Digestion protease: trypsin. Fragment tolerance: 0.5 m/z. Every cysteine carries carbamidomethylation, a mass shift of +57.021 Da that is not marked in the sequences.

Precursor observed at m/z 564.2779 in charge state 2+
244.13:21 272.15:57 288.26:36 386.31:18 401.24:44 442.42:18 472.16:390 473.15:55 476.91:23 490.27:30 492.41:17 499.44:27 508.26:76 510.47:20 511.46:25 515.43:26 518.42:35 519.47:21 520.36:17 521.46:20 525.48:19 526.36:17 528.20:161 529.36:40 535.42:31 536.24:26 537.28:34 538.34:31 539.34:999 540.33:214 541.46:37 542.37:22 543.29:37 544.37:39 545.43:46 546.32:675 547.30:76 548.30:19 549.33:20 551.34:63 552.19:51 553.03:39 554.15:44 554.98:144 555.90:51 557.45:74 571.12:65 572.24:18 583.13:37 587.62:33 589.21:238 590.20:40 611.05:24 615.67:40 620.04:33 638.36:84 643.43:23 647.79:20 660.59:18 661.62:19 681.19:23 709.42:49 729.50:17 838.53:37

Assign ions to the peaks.
539.34 -> y5 | 638.36 -> y6 +V | 709.42 -> y7 +A | 838.53 -> y8 +E | 490.27 -> b4 | 589.21 -> b5 +V | 272.15 -> b2-H2O | 401.24 -> b3-H2O | 472.16 -> b4-H2O | 571.12 -> b5-H2O | 554.98 -> parent-H2O^2 | 473.15 -> b4-H2O 13C | 540.33 -> y5 13C | 572.24 -> b5-H2O 13C | 590.20 -> b5 13C

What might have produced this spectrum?
ECEAVPPAVR
Confidence in the match: 0.99
Alternative assignments: nothing close

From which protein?
Succinate dehydrogenase [ubiquinone] flavoprotein subunit, mitochondrial (A0A8W8N2K5), residues 653 to 662; it is shared, with other genes numbering 1.

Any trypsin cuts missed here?
Missed cleavages: none.